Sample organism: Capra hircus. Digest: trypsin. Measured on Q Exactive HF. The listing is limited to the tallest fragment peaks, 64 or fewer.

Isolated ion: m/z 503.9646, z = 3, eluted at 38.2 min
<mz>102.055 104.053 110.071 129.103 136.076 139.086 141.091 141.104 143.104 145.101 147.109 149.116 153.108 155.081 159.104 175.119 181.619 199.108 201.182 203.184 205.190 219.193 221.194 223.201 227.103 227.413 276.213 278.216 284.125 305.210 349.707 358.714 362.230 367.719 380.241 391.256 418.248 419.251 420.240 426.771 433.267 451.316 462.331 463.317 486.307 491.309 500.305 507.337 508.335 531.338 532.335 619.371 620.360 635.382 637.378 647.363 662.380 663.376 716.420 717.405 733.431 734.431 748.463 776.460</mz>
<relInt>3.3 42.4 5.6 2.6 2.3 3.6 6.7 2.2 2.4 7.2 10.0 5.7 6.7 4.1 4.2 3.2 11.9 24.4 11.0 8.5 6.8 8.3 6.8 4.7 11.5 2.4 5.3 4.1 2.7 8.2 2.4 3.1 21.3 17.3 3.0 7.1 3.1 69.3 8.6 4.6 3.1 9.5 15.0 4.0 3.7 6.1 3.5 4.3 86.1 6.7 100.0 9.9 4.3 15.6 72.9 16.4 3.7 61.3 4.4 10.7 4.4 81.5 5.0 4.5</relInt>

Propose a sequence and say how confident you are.
  [iTRAQ8plex]-GGIMLPE[Carbamidomethyl]K[iTRAQ8plex] (confidence 0.90)

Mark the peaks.
532.335 b3+; 734.431 y3+; 637.378 y2+; 419.251 b2+; 663.376 b4+; 104.053 immonium M; 362.230 b1+; 367.719 y3++; 635.382 a4+; 717.405 y3-NH3+; 619.371 y2-H2O+; 451.316 y1+; 305.210 tag ion; 391.256 a2+; 748.463 a5+; 776.460 b5+; 716.420 y3-H2O+; 358.714 y3-H2O++; 284.125 internal-PE[Carbamidomethyl]

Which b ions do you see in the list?
b1, b2, b3, b4 and b5.